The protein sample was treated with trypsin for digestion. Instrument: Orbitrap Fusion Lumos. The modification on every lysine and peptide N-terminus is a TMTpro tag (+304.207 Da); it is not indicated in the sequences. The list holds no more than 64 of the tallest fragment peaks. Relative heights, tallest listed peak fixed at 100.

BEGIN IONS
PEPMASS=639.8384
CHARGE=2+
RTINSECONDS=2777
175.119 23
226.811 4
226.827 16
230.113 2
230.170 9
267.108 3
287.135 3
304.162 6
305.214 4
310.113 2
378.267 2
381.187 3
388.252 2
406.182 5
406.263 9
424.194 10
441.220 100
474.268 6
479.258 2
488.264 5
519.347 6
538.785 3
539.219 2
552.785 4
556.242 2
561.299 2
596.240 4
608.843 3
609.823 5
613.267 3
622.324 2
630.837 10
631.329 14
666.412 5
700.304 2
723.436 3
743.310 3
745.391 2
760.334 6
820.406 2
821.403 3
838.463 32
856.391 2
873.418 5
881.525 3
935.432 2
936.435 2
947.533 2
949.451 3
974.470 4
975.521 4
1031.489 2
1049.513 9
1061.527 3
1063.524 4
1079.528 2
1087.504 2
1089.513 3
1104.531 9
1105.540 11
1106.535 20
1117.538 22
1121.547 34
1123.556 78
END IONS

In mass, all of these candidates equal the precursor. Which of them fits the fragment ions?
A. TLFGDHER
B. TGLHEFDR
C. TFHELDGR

A. Matched ions (b and y): 15 for A, 4 for B and 4 for C.

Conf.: 0.99
Matched peaks: 175.119 y1; 304.162 y2; 441.220 y3; 556.242 y4; 613.267 y5; 760.334 y6; 873.418 y7; 406.263 b1; 519.347 b2; 666.412 b3; 723.436 b4; 838.463 b5; 975.521 b6; 488.264 b6 2+; 552.785 b7 2+; 287.135 y2-NH3; 424.194 y3-NH3; 539.219 y4-NH3; 596.240 y5-NH3; 743.310 y6-NH3; 856.391 y7-NH3; 479.258 b6-H2O 2+; 378.267 a1; 630.837 p-H2O 2+; 631.329 p-NH3 2+; 267.108 int HE; 310.113 int GDH; 305.214 intact tag